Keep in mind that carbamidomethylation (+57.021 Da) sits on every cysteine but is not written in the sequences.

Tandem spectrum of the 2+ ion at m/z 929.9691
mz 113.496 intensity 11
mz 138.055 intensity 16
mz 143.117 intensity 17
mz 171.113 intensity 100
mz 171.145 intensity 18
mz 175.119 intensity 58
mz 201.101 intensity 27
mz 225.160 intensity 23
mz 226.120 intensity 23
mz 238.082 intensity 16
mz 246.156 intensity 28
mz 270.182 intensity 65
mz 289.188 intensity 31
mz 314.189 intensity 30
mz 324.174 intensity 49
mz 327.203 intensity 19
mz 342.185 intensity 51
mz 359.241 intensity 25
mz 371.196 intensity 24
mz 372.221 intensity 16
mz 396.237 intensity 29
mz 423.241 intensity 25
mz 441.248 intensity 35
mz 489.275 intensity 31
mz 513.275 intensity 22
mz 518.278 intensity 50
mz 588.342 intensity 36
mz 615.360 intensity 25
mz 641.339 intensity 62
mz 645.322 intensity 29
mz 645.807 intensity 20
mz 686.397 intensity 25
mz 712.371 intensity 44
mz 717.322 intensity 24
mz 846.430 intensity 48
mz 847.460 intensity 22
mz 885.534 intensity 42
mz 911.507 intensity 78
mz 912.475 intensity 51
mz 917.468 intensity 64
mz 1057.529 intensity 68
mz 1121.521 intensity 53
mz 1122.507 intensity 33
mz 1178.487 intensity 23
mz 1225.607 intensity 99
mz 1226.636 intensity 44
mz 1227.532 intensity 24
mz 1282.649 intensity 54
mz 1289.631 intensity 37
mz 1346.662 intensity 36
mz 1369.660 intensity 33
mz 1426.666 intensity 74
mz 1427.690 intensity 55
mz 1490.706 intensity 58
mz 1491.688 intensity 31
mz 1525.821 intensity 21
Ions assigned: 171.113: b2; 1225.607: y12-CH4SO; 1057.529: y10-CH4SO; 270.182: b3; 917.468: y8; 175.119: y1; 1490.706: y15; 1121.521: y10; 846.430: y7; 441.248: int(AQQL); 1369.660: y14-CH4SO; 246.156: y2; 615.360: y5; 686.397: y6; 359.241: y3; 226.120: int(GPA); 327.203: int(AVVG); 143.117: a2
Peptide: VAVVGSGPAGM[+15.9949]ACAQQLAR (firm)
Molecular formula: C76H131N25O25S2
Mass error: +2.5 ppm
Matched intensity: 39%
Backbone bonds with an ion: 11 of 18
Measured neutral mass: 1857.924 Da

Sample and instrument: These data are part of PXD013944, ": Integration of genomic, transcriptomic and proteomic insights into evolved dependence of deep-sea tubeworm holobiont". Trophosome proteins extracted, separated by SDS-PAGE, in-gel trypsin digested; LC-MS/MS on LTQ Orbitrap; Mascot search against host and symbiont databases, emPAI quantitation. Digestion was done with trypsin. The mass spectrometer was LTQ Orbitrap.